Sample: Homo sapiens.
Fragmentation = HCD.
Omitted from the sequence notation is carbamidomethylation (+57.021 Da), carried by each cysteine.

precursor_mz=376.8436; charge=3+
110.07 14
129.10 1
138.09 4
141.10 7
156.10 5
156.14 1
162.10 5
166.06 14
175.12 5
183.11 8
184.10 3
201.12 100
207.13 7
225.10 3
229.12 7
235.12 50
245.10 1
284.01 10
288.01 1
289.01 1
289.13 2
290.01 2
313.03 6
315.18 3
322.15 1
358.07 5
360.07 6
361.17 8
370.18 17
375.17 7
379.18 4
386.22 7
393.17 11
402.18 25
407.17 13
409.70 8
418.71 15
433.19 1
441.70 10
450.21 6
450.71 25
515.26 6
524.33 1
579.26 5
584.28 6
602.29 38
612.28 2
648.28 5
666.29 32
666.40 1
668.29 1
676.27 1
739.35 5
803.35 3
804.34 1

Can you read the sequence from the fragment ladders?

Charge 3+ and m/z 376.8436 put the neutral mass of the precursor at 1127.509 Da.

y series, read from the C-terminus, beginning at water plus a proton (19.018):
y1 175.12: +156.10 = R
y2 322.15: +147.03 = M(+15.99)
y3 379.18: +57.03 = G
y4 450.21: +71.03 = A
y5 579.26: +129.05 = E
y6 666.29: +87.03 = S
y7 803.35: +137.06 = H
How far from the last y ion to MH+? 325.17 = an unresolved gap

Result: (325.17 Da)HSEAGM[+15.9949]R, incomplete where a mass is shown.

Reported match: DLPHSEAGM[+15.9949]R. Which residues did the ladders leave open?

The gap of 325.17 is DLP, calculated 325.164.
Peptide mass: 1127.503 Da (calculated).

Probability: 0.99
Ions assigned: immonium H at 110.07, y1 at 175.12, a2 at 201.12, int. PH-28 at 207.13, int. HS at 225.10, b2 at 229.12, int. PH at 235.12, y3-64 at 315.18, y2 at 322.15, y7-64^2 at 370.18, y3 at 379.18, y4-64 at 386.22, y7-18^2 at 393.17, y7^2 at 402.18, y8-64^2 at 418.71, y4-17 at 433.19, y8-18^2 at 441.70, y4 at 450.21, y8^2 at 450.71, y5-64 at 515.26, y5 at 579.26, y6-64 at 602.29, y6-18 at 648.28, y6 at 666.29, y7-64 at 739.35, y7 at 803.35